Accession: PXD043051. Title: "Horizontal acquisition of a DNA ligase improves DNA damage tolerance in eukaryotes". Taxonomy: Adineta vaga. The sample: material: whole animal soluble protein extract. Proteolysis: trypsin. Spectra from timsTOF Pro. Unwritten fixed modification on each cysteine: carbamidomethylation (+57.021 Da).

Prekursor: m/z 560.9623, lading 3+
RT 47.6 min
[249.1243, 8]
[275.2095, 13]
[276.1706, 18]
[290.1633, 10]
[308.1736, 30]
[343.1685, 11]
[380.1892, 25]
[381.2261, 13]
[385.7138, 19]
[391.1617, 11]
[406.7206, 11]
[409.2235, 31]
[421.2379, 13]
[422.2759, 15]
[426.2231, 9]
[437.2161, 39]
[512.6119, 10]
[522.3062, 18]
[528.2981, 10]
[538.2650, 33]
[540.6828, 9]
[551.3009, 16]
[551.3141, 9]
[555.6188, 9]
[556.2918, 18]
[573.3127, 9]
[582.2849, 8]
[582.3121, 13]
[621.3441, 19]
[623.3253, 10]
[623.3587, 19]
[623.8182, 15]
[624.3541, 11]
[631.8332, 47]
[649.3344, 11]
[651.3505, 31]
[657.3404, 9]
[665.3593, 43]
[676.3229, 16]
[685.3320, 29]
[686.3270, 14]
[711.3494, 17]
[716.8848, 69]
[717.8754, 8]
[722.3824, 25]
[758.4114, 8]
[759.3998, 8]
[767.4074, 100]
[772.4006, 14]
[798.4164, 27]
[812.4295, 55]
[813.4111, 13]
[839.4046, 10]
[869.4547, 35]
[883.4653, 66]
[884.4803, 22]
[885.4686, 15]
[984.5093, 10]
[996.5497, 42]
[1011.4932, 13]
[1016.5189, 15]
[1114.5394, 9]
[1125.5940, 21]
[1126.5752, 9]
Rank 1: FTGIHEIAFNEFKK (confidence 0.99)
Precursor error: -1.2 ppm | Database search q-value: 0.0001 | Stretches of unproven order: G3-I4
Explained peaks: y2 (275.2095), y3 (422.2759), y4 (551.3141), y5 (665.3593), y6 (812.4295), y6^2+ (406.7206), y7 (883.4653), y8 (996.5497), y9 (1125.5940), y10^2+ (631.8332), y12^2+ (716.8848), y13^2+ (767.4074), b2 (249.1243), b5 (556.2918), b6 (685.3320), b6^2+ (343.1685), b7 (798.4164), b8 (869.4547), b9 (1016.5189), y10-NH3^2+ (623.3253), y13-H2O^2+ (758.4114), b8-H2O^2+ (426.2231), a6 (657.3404), FK internal (276.1706), GIH internal (308.1736), FNE internal (391.1617), GIHE internal (437.2161)